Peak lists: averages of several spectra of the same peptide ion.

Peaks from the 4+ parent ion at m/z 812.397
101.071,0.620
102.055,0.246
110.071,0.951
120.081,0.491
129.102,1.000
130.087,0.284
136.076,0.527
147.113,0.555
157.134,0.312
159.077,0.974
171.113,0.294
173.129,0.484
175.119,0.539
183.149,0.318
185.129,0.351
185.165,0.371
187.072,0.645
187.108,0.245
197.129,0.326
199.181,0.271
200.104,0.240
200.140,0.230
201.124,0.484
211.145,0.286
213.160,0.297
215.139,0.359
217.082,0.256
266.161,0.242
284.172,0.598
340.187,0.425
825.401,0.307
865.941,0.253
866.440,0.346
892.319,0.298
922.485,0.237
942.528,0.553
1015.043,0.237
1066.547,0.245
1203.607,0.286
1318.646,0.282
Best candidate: DAN[Deamidated]DTGSTEVQVALLTAQIN[Deamidated]HLQGHFAEHK - 90%
Mods: deamidation on N3 and deamidation on N20
Elemental formula: C139H216N40O50
Calculated monoisotopic mass: 3245.5589 Da
From protein: Small ribosomal subunit protein uS15 (rpsO, P0ADZ4)
Residues whose order the peaks leave open: D1-A2, N3-E9, V10-V12, A13-L15, T16-I19, L22-Q23, G24-E28
Peak assignments:
| m/z | ion |
|---|---|
| 129.102 | y1-H2O |
| 159.077 | a2 |
| 110.071 | Imm-H |
| 187.072 | b2 |
| 101.071 | Imm-Q |
| 284.172 | y2 |
| 147.113 | y1 |
| 120.081 | Imm-F |
| 866.440 | y15 2+ |
| 825.401 | y7 |
| 892.319 | b9 |
| 1203.607 | y10 |
| 130.087 | y1-NH3 |
| 1318.646 | y11 |
| 102.055 | Imm-E |
| 1066.547 | y9 |
| 266.161 | y2-H2O |
| 1015.043 | y18 2+ |

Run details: Material from Escherichia coli was analysed. MS/MS fragmentation: HCD.